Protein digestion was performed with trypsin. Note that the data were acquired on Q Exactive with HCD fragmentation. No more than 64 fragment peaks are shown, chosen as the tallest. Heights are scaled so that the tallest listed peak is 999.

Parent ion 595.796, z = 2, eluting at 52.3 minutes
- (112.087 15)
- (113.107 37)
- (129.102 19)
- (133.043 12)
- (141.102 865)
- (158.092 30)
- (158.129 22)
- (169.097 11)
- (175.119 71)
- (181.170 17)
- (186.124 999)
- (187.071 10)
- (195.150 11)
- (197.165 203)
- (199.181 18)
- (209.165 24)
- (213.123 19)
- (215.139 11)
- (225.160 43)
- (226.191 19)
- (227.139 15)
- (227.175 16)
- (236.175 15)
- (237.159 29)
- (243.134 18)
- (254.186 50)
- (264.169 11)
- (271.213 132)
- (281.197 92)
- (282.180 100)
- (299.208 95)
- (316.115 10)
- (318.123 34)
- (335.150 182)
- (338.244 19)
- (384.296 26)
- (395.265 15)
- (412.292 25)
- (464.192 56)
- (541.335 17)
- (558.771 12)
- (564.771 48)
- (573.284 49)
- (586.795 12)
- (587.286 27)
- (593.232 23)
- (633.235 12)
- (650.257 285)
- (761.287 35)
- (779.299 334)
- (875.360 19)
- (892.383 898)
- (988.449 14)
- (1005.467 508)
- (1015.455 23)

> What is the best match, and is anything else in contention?
[Carbamidomethyl]-KLLEGEEC[Carbamidomethyl]R [85%]

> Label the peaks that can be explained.
112.09 is immonium R-NH3 | 133.04 is immonium C(cam) | 158.09 is y_1-NH3 | 158.13 is a_1 | 175.12 is y_1 | 186.12 is b_1 | 187.07 is int. EG | 199.18 is int. LL-CO | 215.14 is int. LE-CO | 227.18 is int. LL | 243.13 is int. LE | 271.21 is a_2 | 281.20 is b_2-H2O | 282.18 is b_2-NH3 | 299.21 is b_2 | 316.12 is int. EGE | 318.12 is y_2-NH3 | 335.15 is y_2 | 384.30 is a_3 | 395.27 is b_3-NH3 | 412.29 is b_3 | 464.19 is y_3 | 541.34 is b_4 | 586.80 is p-H2O^2 | 587.29 is p-NH3^2 | 593.23 is y_4 | 633.24 is y_5-NH3 | 650.26 is y_5 | 761.29 is y_6-H2O | 779.30 is y_6 | 875.36 is y_7-NH3 | 892.38 is y_7 | 988.45 is y_8-NH3 | 1005.47 is y_8

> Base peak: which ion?
The peak at m/z 186.124 is the ion b_1, which here means the first residue (K), charge 1+.

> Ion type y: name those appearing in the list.
y1, y2, y3, y4, y5, y6, y7 and y8.

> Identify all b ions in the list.
b1, b2, b3 and b4.